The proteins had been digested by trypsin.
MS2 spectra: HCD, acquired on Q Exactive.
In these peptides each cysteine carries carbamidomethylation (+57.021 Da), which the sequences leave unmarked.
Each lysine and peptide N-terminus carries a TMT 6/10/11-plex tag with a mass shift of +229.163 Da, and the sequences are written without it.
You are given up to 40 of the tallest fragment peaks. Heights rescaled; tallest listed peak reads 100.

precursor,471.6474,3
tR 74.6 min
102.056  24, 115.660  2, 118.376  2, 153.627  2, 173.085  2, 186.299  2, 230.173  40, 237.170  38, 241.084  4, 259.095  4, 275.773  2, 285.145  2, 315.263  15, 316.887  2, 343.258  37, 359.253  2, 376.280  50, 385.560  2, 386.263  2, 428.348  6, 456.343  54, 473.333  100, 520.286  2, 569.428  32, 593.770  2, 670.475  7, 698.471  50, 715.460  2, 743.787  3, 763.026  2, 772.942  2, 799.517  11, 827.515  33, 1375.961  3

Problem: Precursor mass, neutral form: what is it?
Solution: (m/z − 1.00728) × 3 = 1411.920 Da.

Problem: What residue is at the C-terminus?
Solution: Lysine, K.

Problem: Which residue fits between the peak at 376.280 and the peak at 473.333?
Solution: A gap of 97.053 fits proline (P), residue mass 97.053.

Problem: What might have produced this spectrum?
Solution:
- IIIEELPK [99%]

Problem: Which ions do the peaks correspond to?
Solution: 376.280 y1+ | 473.333 y2+ | 237.170 y2++ | 715.460 y4+ | 343.258 b1+ | 456.343 b2+ | 569.428 b3+ | 698.471 b4+ | 827.515 b5+ | 359.253 y1-NH3+ | 315.263 a1+ | 428.348 a2+ | 670.475 a4+ | 799.517 a5+ | 241.084 int(EE-H2O) | 259.095 int(EE) | 102.056 immonium E | 230.173 tag ion

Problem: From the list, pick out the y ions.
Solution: y1, y2 and y4.

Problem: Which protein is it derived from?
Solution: Collagen triple helix repeat-containing protein 1 (Cthrc1, Q9D1D6, Mus musculus), residues 238 to 245.